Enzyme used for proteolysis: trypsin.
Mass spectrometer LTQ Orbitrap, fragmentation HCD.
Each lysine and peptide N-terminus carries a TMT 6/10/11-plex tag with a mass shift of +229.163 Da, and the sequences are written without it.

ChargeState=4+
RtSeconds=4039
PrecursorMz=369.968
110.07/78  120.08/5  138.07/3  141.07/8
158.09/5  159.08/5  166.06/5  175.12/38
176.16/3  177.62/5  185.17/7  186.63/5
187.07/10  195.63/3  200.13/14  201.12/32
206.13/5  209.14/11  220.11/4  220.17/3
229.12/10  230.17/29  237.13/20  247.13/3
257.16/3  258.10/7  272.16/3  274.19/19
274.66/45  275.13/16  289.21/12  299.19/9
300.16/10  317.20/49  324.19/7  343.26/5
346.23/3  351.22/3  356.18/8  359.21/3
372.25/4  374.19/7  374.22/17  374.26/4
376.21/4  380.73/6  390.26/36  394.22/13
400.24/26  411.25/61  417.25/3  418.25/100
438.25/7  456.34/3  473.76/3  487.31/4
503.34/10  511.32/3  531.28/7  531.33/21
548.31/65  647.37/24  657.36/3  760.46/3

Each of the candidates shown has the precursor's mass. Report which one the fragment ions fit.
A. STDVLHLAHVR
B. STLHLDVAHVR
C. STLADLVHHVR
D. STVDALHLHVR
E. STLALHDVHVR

Answer C: STLADLVHHVR.

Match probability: 0.99
Peak identities:
m/z 110.07: immonium H
m/z 158.09: y1-NH3
m/z 159.08: int AD-CO
m/z 175.12: y1
m/z 187.07: int AD
m/z 201.12: int DL-CO
m/z 206.13: y3++
m/z 209.14: int VH-CO
m/z 229.12: int DL
m/z 230.17: intact tag
m/z 237.13: int VH
m/z 247.13: int HH-CO
m/z 257.16: y2-NH3
m/z 274.19: y2
m/z 274.66: y4++
m/z 275.13: int HH
m/z 289.21: a1
m/z 300.16: int LAD
m/z 317.20: b1
m/z 324.19: y5++
m/z 374.19: int VHH
m/z 380.73: y6++
m/z 390.26: a2
m/z 394.22: y3-NH3
m/z 400.24: b2-H2O
m/z 411.25: y3
m/z 418.25: b2
m/z 438.25: y7++
m/z 473.76: y8++
m/z 503.34: a3
m/z 531.28: y4-NH3
m/z 531.33: b3
m/z 548.31: y4
m/z 647.37: y5
m/z 760.46: y6